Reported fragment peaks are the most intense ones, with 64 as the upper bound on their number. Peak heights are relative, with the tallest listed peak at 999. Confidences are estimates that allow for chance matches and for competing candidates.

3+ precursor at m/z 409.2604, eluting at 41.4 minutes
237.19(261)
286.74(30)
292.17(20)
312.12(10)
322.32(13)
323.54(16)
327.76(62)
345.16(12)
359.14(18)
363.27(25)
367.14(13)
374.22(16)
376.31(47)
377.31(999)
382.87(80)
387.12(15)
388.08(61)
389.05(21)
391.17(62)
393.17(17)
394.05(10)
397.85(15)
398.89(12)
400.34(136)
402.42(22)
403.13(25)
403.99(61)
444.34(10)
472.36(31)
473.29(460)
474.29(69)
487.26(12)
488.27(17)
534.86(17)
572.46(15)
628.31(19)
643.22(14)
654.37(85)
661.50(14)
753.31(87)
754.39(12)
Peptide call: [TMT6plex]-GQPAAVPK[TMT6plex] (99%)
Molecular formula: C50[13C]8H98N12[15N]2O14
Precursor error: -0.2 ppm
Explained intensity: 73%
Bonds covered: 4 of 7
Protein: PNMA family member 8B (Pnma8b, G3X9N3)
Position in protein: 636-643
Species: Mus musculus
Residues the ladder does not order: G1-A4
Assigned peaks: y2^2 = 237.19, y3^2 = 286.74, b4^2 = 292.17, b5^2 = 327.76, y1 = 376.31, b6^2 = 377.31, y2 = 473.29, y2+i = 474.29, b5 = 654.37, b6 = 753.31, b6+i = 754.39

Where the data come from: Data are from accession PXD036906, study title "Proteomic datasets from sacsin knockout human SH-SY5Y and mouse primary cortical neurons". Organism(s): Mus musculus. Enzymatic digestion was performed using trypsin. The technique used to fragment the peptides was CID. Fragment masses are of low resolution, good to about 0.5 m/z.